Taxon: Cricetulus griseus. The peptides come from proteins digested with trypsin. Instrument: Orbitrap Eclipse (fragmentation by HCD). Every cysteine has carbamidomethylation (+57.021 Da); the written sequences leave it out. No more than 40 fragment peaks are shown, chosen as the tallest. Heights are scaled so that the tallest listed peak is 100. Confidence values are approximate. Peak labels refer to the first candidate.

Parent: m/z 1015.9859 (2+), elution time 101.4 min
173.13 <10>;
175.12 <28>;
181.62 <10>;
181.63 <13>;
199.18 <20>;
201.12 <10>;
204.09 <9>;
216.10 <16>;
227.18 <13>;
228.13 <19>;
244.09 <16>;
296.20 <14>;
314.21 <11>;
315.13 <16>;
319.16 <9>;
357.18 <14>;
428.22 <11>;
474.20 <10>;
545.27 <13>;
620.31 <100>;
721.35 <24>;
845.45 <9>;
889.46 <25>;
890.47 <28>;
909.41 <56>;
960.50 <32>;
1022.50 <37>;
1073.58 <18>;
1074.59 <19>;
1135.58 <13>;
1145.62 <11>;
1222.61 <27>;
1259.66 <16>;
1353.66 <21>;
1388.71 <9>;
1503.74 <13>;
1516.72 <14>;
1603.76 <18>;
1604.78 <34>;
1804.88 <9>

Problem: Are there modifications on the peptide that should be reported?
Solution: None to report.

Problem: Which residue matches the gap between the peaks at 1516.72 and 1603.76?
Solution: That is a gap of 87.04, so it matches serine (S) (residue mass 87.03).

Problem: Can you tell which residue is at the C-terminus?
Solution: Lysine, written K.

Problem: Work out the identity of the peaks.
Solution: int SI-CO (173.13), int IL-CO (199.18), int SI (201.12), int NE-CO (216.10), int IL (227.18), b2 (228.13), int NE (244.09), int SIL-H2O (296.20), int SIL (314.21), int NEA (315.13), y3 (319.16), b3 (357.18), b4 (428.22), int PGFGD (474.20), y6 (620.31), y7 (721.35), y9 (909.41), y10 (1022.50), y11 (1135.58), y12 (1222.61), y13 (1353.66), y14 (1516.72), y15 (1603.76)

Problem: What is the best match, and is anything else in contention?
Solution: INEASYMSILGMTPGFGDK
Confidence: very high